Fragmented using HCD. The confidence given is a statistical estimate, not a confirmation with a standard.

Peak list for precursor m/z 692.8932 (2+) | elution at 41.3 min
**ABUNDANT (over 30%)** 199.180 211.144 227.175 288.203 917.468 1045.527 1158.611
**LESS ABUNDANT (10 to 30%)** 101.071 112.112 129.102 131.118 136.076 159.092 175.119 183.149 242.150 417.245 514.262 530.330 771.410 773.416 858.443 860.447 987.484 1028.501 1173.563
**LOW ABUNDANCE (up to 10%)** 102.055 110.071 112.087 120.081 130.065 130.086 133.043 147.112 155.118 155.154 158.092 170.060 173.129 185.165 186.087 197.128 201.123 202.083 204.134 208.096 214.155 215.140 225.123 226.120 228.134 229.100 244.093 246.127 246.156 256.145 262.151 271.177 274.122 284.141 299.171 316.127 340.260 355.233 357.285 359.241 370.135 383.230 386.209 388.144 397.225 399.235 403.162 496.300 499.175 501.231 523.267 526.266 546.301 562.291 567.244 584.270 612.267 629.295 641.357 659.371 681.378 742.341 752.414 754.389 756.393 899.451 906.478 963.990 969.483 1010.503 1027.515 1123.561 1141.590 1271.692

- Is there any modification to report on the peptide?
  No, there is none to report.

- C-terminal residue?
  It is arginine (R).

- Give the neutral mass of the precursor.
  Neutral mass: 1383.772 Da; formula: (m/z − 1.00728) × 2.

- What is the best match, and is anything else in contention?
  LLLQGSNEIEIR, very strong, 99%

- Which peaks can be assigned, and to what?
  - imm Q, 101.071
- imm E, 102.055
- imm R-NH3, 112.087
- y1-NH3, 158.092
- y1, 175.119
- internal QG, 186.087
- a2, 199.180
- internal SN, 202.083
- internal LQ-CO, 214.155
- b2, 227.175
- internal LQ, 242.150
- internal NE, 244.093
- y2-NH3, 271.177
- y2, 288.203
- internal LQG, 299.171
- b3, 340.260
- internal LLQ, 355.233
- internal GSNE, 388.144
- y3-H2O, 399.235
- y3, 417.245
- y9-H2O++, 514.262
- y9++, 523.267
- y4, 530.330
- y5-H2O, 641.357
- y5, 659.371
- y6-NH3, 756.393
- y6, 773.416
- y7, 860.447
- y8-H2O, 899.451
- y8, 917.468
- y9-H2O, 1027.515
- y9-NH3, 1028.501
- y9, 1045.527
- y10-NH3, 1141.590
- y10, 1158.611
- y11, 1271.692